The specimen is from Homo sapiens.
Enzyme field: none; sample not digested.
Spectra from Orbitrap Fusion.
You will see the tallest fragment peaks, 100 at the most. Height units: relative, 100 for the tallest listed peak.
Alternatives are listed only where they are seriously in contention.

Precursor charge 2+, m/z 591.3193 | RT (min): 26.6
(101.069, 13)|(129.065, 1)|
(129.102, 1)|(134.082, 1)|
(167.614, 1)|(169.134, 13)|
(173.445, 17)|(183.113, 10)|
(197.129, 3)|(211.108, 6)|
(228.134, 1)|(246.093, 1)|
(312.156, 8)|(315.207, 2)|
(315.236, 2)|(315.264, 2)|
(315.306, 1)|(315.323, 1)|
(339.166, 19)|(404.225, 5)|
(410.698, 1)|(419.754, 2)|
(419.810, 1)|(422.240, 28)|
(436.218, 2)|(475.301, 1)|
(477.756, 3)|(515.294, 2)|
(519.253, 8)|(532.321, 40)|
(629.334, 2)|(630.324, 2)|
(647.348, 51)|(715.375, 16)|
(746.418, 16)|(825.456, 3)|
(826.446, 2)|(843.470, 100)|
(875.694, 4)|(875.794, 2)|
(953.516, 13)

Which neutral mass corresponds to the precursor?
Evaluating 2 × (m/z − 1.00728) gives 1180.624 Da.

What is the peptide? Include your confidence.
(pyro)-QVQPVDGATRK [confident]

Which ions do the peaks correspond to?
- 475.301: y4
- 532.321: y5 +G
- 647.348: y6 +D
- 746.418: y7 +V
- 843.470: y8 +P
- 422.240: y8(2+)
- 211.108: b2 +(pyro)-QV
- 339.166: b3 +Q
- 436.218: b4 +P
- 129.102: y1-H2O
- 515.294: y5-NH3
- 629.334: y6-H2O
- 630.324: y6-NH3
- 825.456: y8-H2O
- 826.446: y8-NH3
- 953.516: y9-H2O
- 477.756: y9-NH3(2+)
- 183.113: a2
- 129.065: GA internal
- 169.134: PV-CO internal
- 197.129: PV internal
- 228.134: VQ internal
- 312.156: PVD internal

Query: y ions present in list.
y4, y5, y6, y7 and y8.